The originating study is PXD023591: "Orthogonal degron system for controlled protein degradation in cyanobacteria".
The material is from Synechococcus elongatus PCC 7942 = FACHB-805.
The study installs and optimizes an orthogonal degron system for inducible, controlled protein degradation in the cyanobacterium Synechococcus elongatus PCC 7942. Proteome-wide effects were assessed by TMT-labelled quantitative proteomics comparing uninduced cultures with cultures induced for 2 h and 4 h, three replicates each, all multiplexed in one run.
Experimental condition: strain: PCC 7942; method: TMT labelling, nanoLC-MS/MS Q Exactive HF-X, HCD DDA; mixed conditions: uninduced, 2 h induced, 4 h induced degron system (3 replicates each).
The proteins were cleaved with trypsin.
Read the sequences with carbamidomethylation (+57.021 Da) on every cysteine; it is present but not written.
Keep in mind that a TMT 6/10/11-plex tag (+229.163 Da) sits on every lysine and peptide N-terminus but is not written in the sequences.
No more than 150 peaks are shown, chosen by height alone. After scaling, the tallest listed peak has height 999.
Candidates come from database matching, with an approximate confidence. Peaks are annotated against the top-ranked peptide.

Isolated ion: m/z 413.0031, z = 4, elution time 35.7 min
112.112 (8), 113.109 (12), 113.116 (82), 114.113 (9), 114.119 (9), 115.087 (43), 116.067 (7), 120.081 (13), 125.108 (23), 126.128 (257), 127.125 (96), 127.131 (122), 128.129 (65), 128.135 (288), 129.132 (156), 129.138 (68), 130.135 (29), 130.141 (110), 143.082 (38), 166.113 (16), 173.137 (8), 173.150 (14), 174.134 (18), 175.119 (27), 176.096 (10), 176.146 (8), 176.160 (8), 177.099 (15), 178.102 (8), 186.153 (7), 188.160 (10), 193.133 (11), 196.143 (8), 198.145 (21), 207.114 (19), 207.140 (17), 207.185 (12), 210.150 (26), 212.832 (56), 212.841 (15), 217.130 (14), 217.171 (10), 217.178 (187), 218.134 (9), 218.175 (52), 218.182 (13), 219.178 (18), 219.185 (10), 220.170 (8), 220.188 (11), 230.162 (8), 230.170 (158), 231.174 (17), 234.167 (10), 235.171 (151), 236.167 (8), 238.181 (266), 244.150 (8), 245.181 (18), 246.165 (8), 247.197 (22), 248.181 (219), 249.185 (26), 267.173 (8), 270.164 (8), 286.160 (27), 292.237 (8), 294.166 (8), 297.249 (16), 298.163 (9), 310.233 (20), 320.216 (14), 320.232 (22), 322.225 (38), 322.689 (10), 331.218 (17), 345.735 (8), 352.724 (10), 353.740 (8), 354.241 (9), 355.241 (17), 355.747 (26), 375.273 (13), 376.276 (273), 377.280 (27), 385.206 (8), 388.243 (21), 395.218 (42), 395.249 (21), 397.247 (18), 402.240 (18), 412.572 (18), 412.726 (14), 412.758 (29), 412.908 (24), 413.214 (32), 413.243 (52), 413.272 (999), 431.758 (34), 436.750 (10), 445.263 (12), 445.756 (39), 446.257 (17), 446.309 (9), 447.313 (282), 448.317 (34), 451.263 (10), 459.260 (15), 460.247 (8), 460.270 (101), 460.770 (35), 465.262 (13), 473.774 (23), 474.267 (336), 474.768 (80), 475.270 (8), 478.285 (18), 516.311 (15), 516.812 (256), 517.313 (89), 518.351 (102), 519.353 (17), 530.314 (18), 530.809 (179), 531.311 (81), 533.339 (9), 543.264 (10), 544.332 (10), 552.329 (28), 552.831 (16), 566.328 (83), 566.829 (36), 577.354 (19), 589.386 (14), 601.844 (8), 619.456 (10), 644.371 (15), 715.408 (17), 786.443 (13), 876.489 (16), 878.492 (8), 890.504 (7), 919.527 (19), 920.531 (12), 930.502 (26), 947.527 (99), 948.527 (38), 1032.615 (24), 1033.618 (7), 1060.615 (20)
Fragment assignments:
376.276,y1
447.313,y2
518.351,y3
589.386,y4
533.339,b2
267.173,b2 2+
402.240,b5 2+
890.504,b6
445.756,b6 2+
947.527,b7
474.267,b7 2+
1060.615,b8
530.809,b8 2+
566.328,b9 2+
601.844,b10 2+
516.311,b2-NH3
644.371,b3-NH3
322.689,b3-NH3 2+
715.408,b4-NH3
786.443,b5-NH3
436.750,b6-H2O 2+
930.502,b7-NH3
465.262,b7-H2O 2+
919.527,a7
1032.615,a8
120.081,imm. F
230.170,whole tag
126.128,reporter
127.125,reporter
127.131,reporter
128.129,reporter
128.135,reporter
129.132,reporter
129.138,reporter
130.135,reporter
130.141,reporter
231.174,whole tag isotope
377.280,y1 isotope
446.257,b6 2+ isotope
448.317,y2 isotope
474.768,b7 2+ isotope
475.270,b7 2+ 2nd isotope
519.353,y3 isotope
531.311,b8 2+ isotope
566.829,b9 2+ isotope
920.531,a7 isotope
948.527,b7 isotope
1033.618,a8 isotope
Best candidate: FRQAASGLAAAK (near certain, 99%)
Mods: only the fixed ones | Theoretical neutral mass: 1647.9826 Da | Share of listed intensity explained: 46% | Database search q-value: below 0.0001 | Residues whose order the peaks leave open: F1-R2, Q3-A5